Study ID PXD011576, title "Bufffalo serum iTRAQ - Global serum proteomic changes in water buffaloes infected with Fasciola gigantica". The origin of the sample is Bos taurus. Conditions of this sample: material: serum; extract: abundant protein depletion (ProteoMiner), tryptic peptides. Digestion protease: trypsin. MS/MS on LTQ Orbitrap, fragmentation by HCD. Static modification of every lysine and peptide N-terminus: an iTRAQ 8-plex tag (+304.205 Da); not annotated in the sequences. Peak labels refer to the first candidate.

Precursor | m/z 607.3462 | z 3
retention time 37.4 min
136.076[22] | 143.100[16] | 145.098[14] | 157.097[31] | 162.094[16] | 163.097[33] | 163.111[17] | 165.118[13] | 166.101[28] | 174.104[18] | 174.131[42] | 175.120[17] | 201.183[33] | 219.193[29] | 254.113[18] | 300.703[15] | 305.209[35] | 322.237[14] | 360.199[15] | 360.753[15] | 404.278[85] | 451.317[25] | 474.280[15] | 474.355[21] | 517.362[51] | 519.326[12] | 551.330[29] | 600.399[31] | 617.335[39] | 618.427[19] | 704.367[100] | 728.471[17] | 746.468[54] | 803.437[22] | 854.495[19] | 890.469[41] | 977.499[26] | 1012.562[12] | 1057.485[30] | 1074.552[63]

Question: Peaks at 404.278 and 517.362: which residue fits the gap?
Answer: The spacing of 113.084 matches leucine or isoleucine (L/I), whose residue mass is 113.084.

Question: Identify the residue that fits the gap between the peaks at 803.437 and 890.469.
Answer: The match is serine (S): gap 87.032, residue mass 87.032.

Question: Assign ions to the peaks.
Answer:
175.120	y1+ +R
360.199	y3+ +GQ
617.335	y6+ +GSL
704.367	y7+ +S
803.437	y8+ +V
890.469	y9+ +S
977.499	y10+ +S
1074.552	y11+ +P
404.278	b1+ +V
517.362	b2+ +L
746.468	b4+ +TQ
600.399	b3-H2O+
305.209	intact tag

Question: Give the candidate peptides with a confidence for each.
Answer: VLTQPSSVSGSLGQR (prob. 99%)